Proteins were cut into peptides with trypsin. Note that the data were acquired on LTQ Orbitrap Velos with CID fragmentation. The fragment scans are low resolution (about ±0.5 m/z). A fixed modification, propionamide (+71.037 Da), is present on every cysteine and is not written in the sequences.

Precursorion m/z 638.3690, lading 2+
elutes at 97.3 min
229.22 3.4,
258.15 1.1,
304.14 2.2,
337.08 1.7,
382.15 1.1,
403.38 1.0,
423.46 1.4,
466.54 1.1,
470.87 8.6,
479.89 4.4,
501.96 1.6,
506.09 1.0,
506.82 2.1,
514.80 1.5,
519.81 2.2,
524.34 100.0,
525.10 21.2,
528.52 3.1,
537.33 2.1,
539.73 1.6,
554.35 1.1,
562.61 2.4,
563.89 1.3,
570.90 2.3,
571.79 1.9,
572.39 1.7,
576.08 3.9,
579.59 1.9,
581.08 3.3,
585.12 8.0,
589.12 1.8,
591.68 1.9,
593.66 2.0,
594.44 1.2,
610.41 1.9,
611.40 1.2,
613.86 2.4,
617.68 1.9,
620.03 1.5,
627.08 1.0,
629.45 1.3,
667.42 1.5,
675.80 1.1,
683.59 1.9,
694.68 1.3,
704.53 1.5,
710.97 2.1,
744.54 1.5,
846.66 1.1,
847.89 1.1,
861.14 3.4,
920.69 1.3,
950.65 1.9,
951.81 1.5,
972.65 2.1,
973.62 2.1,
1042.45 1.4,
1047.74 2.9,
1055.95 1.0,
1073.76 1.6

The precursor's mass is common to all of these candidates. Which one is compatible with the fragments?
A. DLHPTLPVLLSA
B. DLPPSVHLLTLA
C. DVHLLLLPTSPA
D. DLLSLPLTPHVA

B

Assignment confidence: 99%
Peak identities:
- b2, 229.22
- y3, 304.14
- y10^2+, 524.34
- y11^2+, 581.08
- b9, 972.65
- y10, 1047.74